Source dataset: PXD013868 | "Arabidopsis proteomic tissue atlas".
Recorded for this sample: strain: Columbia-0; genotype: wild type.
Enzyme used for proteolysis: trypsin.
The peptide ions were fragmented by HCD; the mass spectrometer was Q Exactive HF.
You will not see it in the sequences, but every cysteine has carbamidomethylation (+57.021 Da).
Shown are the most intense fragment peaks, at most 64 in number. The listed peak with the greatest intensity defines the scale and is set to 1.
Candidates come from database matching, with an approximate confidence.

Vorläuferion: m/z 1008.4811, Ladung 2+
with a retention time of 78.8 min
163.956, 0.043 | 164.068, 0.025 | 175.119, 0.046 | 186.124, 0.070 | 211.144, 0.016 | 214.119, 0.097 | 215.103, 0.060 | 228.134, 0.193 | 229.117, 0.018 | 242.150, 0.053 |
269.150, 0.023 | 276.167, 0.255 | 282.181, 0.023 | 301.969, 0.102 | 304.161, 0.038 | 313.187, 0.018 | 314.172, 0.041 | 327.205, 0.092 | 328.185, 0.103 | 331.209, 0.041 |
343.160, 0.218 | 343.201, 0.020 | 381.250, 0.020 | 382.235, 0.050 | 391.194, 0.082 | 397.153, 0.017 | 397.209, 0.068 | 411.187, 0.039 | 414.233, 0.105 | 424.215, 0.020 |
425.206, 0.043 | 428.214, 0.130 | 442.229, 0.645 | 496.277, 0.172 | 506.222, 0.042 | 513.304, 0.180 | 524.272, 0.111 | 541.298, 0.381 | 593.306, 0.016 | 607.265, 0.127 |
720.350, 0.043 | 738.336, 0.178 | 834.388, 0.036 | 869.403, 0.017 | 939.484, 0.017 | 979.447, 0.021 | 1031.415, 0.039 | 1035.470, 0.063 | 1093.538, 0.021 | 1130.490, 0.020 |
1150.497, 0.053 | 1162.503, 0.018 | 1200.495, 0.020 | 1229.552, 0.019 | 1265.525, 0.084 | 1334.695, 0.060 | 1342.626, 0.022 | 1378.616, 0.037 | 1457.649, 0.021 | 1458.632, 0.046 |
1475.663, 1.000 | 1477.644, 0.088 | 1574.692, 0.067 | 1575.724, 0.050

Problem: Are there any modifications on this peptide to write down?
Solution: The answer is no.

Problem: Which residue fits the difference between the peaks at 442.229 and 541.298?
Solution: Peak-to-peak difference 99.069; matches valine (V), residue mass 99.068.

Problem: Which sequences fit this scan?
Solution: VDLNVPLDDNSNITDDTR (almost certain)

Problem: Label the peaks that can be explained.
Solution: {"y13": 1475.663, "b4": 442.229, "b5": 541.298, "y2": 276.167, "int. DLN": 343.160, "int. LN": 228.134, "a5": 513.304, "y13^2+": 738.336, "y5": 607.265, "b5-17": 524.272, "a4": 414.233, "b3": 328.185, "int. NV": 214.119, "int. LNV": 327.205, "y11": 1265.525, "y3": 391.194, "int. NV-28": 186.124, "y9": 1035.470, "b2": 215.103, "y10": 1150.497, "y1": 175.119, "y13-17": 1458.632, "b4-17": 425.206, "y6": 720.350, "y4": 506.222, "y12": 1378.616, "y7": 834.388, "y13-18": 1457.649, "b4-18": 424.215, "int. DL": 229.117, "int. PL": 211.144}

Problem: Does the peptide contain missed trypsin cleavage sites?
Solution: No site was missed.

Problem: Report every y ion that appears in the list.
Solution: y1, y2, y3, y4, y5, y6, y7, y9, y10, y11, y12 and y13.